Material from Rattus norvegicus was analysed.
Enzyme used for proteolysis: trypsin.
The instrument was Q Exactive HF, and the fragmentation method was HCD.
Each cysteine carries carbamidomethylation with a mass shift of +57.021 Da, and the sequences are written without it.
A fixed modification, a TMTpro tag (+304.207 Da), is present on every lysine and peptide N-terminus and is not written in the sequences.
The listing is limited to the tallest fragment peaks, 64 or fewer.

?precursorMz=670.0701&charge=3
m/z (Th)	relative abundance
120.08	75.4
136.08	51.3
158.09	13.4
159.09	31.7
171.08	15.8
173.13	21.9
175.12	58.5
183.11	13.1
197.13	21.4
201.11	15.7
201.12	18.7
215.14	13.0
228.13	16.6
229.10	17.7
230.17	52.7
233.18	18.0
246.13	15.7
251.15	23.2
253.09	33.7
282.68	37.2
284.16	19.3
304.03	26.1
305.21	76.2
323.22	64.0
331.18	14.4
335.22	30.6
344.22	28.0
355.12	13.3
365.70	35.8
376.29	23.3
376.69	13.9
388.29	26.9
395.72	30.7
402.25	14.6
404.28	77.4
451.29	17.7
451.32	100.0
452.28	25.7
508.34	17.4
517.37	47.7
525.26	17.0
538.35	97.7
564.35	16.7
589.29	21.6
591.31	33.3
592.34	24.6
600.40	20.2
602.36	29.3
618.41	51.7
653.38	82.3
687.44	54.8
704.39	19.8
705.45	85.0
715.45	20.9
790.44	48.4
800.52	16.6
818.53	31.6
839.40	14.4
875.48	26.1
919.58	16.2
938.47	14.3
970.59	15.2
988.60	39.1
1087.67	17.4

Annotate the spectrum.
451.32 -> y1; 538.35 -> y2; 705.45 -> b4; 653.38 -> y3; 404.28 -> b1; 305.21 -> cleaved tag; 687.44 -> b4-H2O; 618.41 -> b3; 790.44 -> y4; 517.37 -> b2; 988.60 -> b7-H2O; 253.09 -> int HD; 818.53 -> b5; 395.72 -> y4++; 376.29 -> a1; 251.15 -> int LH; 173.13 -> int SL-CO; 197.13 -> int LT-H2O; 600.40 -> b3-H2O; 201.12 -> int SL; 1087.67 -> b8-H2O; 800.52 -> b5-H2O; 919.58 -> b6; 183.11 -> int SL-H2O; 215.14 -> int LT

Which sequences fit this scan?
VLTSLTSVLHDSK
Confidence: 0.99
Also possible: -

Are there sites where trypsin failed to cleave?
No.

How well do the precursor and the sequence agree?
We calculate m/z 670.0693, so the error is +1.2 ppm.

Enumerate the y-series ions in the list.
y1, y2, y3 and y4.